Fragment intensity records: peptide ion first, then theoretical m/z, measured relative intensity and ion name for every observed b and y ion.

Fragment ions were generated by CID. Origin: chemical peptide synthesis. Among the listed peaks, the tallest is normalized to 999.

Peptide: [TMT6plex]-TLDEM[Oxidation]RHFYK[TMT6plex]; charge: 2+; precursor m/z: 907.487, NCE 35
559.329=999 b3+
628.326=333 y7++
688.371=333 b4+
823.466=333 y4+
1255.646=333 y7+

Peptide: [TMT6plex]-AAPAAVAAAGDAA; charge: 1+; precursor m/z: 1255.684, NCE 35
372.244=70 b2+
469.297=20 b3+
540.334=130 b4+
611.371=300 b5+
710.440=410 b6+
781.477=450 b7+
852.514=500 b8+
884.447=80 y11+
923.551=370 b9+
955.484=40 y12+
980.573=130 b10+
1095.600=999 b11+
1166.637=430 b12+

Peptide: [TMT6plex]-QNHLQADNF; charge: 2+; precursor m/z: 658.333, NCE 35
280.129=50 y2+
358.229=40 b1+
361.711=110 b4++
395.156=30 y3+
422.701=10 y7++
425.740=579 b5++
461.259=400 b6++
466.193=70 y4+
472.272=100 b2+
479.723=10 y8++
518.772=999 b7++
575.794=639 b8++
594.252=200 y5+
609.331=549 b3+
707.336=60 y6+
722.415=480 b4+
844.395=40 y7+
850.473=390 b5+
921.510=60 b6+
958.438=30 y8+
1036.537=90 b7+

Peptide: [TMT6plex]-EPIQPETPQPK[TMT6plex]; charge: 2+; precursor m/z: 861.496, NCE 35
359.213=260 b1+
376.276=40 y1+
456.266=40 b2+
473.328=500 y2+
569.350=150 b3+
577.324=20 y8++
601.387=10 y3+
682.393=90 y10++
697.408=699 b4+
698.440=480 y4+
794.461=10 b5+
799.488=180 y5+
923.504=150 b6+
928.530=30 y6+
1024.551=290 b7+
1025.583=999 y7+
1153.641=50 y8+
1249.663=240 b9+
1266.725=10 y9+
1346.715=20 b10+
1363.778=360 y10+

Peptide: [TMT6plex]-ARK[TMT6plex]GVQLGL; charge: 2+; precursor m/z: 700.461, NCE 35
301.207=20 b1+
436.298=50 b4++
457.308=30 b2+
472.311=130 y7++
485.832=130 b5++
529.334=20 y5+
549.861=759 b6++
550.361=270 y8++
586.356=30 y6+
606.403=539 b7++
634.914=999 b8++
814.566=10 b3+
871.588=10 b4+
943.614=110 y7+
970.656=60 b5+
1098.715=40 b6+
1099.715=50 y8+

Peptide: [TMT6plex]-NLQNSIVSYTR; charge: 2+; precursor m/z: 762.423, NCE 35
276.167=40 y2+
344.213=719 b1+
413.227=30 y7++
439.230=110 y3+
457.297=529 b2+
526.262=430 y4+
534.278=20 y9++
585.356=599 b3+
590.820=40 y10++
625.330=350 y5+
699.399=400 b4+
738.414=300 y6+
786.431=619 b5+
825.446=370 y7+
899.515=889 b6+
939.489=709 y8+
998.583=999 b7+
1067.548=909 y9+
1085.615=360 b8+
1180.632=619 y10+
1248.679=70 b9+
1349.726=340 b10+

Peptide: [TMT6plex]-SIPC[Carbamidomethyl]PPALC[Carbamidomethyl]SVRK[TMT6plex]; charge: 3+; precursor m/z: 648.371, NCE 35
316.226=20 y3++
317.202=190 b1+
359.742=10 y4++
376.276=70 y1+
430.286=230 b2+
439.758=10 y5++
496.300=10 y6++
527.339=10 b3+
531.818=10 y7++
532.377=10 y2+
580.345=50 y8++
628.871=519 y9++
631.445=50 y3+
687.370=120 b4+
708.886=70 y10++
718.477=20 y4+
757.413=999 y11++
784.422=40 b5+
813.955=140 y12++
878.508=30 y5+
952.512=20 b7+
991.592=10 y6+
1062.629=10 y7+
1065.596=20 b8+
1159.682=20 y8+
1256.735=70 y9+

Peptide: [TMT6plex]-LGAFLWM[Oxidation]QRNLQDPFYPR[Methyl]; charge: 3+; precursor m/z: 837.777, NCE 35
343.254=20 b1+
471.313=20 b3+
618.381=20 b4+
674.873=20 b9++
693.372=699 y5+
731.465=40 b5+
788.437=20 b11++
797.893=30 y12++
808.399=10 y6+
852.466=10 b12++
890.933=10 y13++
909.980=999 b13++
917.545=20 b6+
1032.040=30 b15++
1085.039=30 y17++
1113.572=20 b16++
1163.584=20 y9+

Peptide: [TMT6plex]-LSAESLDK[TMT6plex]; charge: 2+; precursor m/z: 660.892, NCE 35
343.254=150 b1+
376.276=769 y1+
430.286=140 b2+
491.303=120 y2+
501.323=100 b3+
604.387=90 y3+
630.366=300 b4+
691.419=300 y4+
717.398=120 b5+
820.461=160 y5+
830.482=90 b6+
891.498=150 y6+
945.509=999 b7+
978.531=440 y7+

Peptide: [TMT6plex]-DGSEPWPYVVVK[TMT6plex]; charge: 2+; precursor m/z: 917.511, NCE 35
345.197=120 b1+
376.276=320 y1+
402.219=70 b2+
475.344=320 y2+
489.251=240 b3+
560.342=10 y7++
574.413=340 y3+
618.293=919 b4+
673.481=160 y4+
715.346=150 b5+
836.544=110 y5+
901.425=490 b6+
933.597=719 y6+
998.478=30 b7+
1119.676=80 y7+
1161.541=160 b8+
1216.729=999 y8+
1260.610=250 b9+
1345.772=40 y9+
1359.678=200 b10+
1432.804=20 y10+
1458.747=170 b11+
1489.825=100 y11+

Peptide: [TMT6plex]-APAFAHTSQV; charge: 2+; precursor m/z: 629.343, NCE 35
246.145=20 y2+
301.207=80 b1+
333.177=20 y3+
398.260=70 b2+
412.734=270 b6++
434.225=30 y4+
463.258=539 b7++
469.297=40 b3+
506.774=210 b8++
571.283=999 y5+
616.366=120 b4+
642.321=30 y6+
687.403=360 b5+
789.389=20 y7+
824.462=250 b6+
925.509=70 b7+
957.479=80 y9+
1012.541=50 b8+

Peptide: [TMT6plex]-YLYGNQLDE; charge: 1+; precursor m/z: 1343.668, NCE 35
393.234=50 b1+
506.318=130 b2+
669.381=200 b3+
726.402=70 b4+
838.358=30 y7+
840.445=180 b5+
951.442=60 y8+
968.504=380 b6+
1081.588=330 b7+
1196.615=999 b8+

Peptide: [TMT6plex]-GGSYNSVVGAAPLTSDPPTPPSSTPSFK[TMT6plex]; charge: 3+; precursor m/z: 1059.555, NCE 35
376.276=70 y1+
523.344=10 y2+
588.827=210 y9++
610.376=10 y3+
639.351=10 y10++
687.877=20 y11++
707.429=110 y4+
708.351=50 b5+
736.403=999 y12++
793.917=50 y13++
795.383=30 b6+
808.477=50 y5+
837.433=40 y14++
887.957=60 y15++
894.452=60 b7+
895.509=50 y6+
944.499=30 y16++
982.541=30 y7+
993.025=160 y17++
993.520=210 b8+
1028.544=240 y18++
1079.593=20 y8+
1092.573=60 y20++
1121.579=130 b10+
1176.646=150 y9+
1191.641=30 y22++
1192.616=230 b11+
1235.157=20 y23++
1277.694=70 y10+
1289.669=20 b12+
1292.179=20 y24++
1373.710=20 y25++
1374.747=30 y11+
1402.753=40 b13+
1417.226=20 y26++
1445.737=10 y27++
1471.799=80 y12+
1503.800=20 b14+
1586.826=20 y13+
1590.833=20 b15+
1705.859=180 b16+